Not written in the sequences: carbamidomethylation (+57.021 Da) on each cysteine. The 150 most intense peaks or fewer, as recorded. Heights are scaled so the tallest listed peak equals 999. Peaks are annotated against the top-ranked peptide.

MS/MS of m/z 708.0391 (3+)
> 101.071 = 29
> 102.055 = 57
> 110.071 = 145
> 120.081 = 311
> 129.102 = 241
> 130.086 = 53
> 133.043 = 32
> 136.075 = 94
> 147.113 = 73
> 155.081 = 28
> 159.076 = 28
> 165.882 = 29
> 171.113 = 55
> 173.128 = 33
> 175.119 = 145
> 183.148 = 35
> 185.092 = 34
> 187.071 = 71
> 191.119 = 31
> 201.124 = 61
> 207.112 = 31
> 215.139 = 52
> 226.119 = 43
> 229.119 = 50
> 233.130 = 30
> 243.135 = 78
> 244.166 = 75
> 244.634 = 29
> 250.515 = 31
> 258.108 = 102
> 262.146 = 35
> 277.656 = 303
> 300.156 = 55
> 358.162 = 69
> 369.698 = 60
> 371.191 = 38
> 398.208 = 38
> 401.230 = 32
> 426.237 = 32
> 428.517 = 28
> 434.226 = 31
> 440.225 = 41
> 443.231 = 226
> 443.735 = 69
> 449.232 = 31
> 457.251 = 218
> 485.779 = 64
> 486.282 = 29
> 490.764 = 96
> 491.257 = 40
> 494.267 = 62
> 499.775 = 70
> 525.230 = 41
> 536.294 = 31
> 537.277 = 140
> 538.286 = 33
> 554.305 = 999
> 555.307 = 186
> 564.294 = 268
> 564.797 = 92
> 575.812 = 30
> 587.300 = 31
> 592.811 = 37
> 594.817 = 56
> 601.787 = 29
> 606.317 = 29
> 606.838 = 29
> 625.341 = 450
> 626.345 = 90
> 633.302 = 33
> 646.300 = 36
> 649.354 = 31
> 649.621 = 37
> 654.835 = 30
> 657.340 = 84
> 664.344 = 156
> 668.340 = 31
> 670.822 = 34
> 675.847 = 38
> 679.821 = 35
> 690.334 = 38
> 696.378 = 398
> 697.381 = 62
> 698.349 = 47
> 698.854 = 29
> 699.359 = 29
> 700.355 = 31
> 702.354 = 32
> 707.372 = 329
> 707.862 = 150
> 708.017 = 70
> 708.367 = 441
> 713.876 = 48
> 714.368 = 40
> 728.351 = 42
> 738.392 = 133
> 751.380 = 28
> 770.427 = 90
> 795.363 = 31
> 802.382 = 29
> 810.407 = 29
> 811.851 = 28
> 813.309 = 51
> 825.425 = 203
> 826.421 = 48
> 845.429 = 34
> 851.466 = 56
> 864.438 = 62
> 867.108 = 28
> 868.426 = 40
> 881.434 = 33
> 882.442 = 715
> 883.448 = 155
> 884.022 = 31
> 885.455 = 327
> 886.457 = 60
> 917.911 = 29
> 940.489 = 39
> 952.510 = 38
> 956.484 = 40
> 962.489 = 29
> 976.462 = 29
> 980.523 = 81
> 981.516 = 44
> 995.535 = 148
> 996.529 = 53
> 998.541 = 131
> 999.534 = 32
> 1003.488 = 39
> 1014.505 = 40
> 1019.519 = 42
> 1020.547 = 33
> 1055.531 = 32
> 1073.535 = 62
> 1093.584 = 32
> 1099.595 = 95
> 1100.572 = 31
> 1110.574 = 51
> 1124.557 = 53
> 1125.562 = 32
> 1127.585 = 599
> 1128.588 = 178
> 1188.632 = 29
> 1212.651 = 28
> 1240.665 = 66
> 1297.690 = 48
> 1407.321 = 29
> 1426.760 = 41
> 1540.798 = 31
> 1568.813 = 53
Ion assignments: 175.119: y1, 457.251: y4, 554.305: y5, 277.656: y5^2, 625.341: y6, 696.378: y7, 825.425: y8, 882.442: y9, 995.535: y10, 1124.557: y11, 401.230: b3, 657.340: b5, 770.427: b6, 885.455: b7, 443.231: b7^2, 998.541: b8, 499.775: b8^2, 1127.585: b9, 564.294: b9^2, 1240.665: b10, 1297.690: b11, 649.354: b11^2, 713.876: b12^2, 1568.813: b14, 440.225: y4-17, 537.277: y5-17, 864.438: y9-18, 868.426: b7-17, 434.226: b7-18^2, 980.523: b8-18, 490.764: b8-18^2, 491.257: b8-17^2, 1099.595: a9, 702.354: precursor-17^3, 155.081: internal PG, 159.076: internal GE-28, 171.113: internal IG, 187.071: internal GE, 201.124: internal LD-28, 215.139: internal LE-28, 229.119: internal LD, 243.135: internal LE, 258.108: internal GEA, 300.156: internal EIG, 358.162: internal DLE, 371.191: internal IGEA, 738.392: internal PRQQLD, 101.071: imm Q, 102.055: imm E, 120.081: imm F, 443.735: b7^2 13C, 555.307: y5 13C, 564.797: b9^2 13C, 626.345: y6 13C, 697.381: y7 13C, 826.421: y8 13C, 883.448: y9 13C, 886.457: b7 13C, 1125.562: y11 13C, 1128.588: b9 13C
Matches:
1. FPRQQLDLEIGEAAPPGQR [0.99]
PTMs: none; Molecular formula: C93H148N28O29; Mass error: -0.6 ppm; Explained intensity: 65%; Residues whose order the peaks leave open: F1-R3, P16-Q18

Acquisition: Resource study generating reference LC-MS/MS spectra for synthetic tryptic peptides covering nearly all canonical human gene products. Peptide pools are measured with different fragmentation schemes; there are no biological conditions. Conditions of this sample: run type: standard. Precursor fragmentation: HCD. The sample consists of synthetic peptides.